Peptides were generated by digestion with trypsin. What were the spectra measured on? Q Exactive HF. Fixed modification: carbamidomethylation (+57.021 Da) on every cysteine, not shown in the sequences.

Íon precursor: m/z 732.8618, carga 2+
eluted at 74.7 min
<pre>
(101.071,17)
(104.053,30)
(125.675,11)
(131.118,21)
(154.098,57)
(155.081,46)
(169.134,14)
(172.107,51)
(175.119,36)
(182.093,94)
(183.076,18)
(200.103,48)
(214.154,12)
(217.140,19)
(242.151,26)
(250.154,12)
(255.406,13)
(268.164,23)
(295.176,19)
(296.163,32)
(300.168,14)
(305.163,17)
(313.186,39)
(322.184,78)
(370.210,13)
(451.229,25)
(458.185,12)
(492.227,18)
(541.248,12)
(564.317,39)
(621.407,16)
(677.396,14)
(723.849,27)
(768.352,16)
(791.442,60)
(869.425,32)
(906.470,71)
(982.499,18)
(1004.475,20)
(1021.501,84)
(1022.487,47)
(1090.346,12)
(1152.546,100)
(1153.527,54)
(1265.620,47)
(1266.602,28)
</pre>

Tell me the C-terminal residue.
The residue is arginine (R).

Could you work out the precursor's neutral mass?
From (m/z − 1.00728) × 2 we get 1463.709 Da.

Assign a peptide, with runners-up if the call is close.
1) QAIMDDNLLEFR (prob. 99%)

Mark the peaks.
a1 101.071 | immonium M 104.053 | a2 172.107 | y1 175.119 | b2-H2O 182.093 | b2-NH3 183.076 | b2 200.103 | b3-H2O 295.176 | b3-NH3 296.163 | y2-NH3 305.163 | b3 313.186 | y2 322.184 | y3 451.229 | internal-DDNL 458.185 | b5-H2O 541.248 | y4 564.317 | y5 677.396 | parent-H2O++ 723.849 | y6 791.442 | y7 906.470 | y8-NH3 1004.475 | y8 1021.501 | y9 1152.546 | y10 1265.620

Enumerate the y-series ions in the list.
y1, y2, y3, y4, y5, y6, y7, y8, y9 and y10.

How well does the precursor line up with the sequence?
Error in ppm: +0.8 (calculated m/z 732.8612).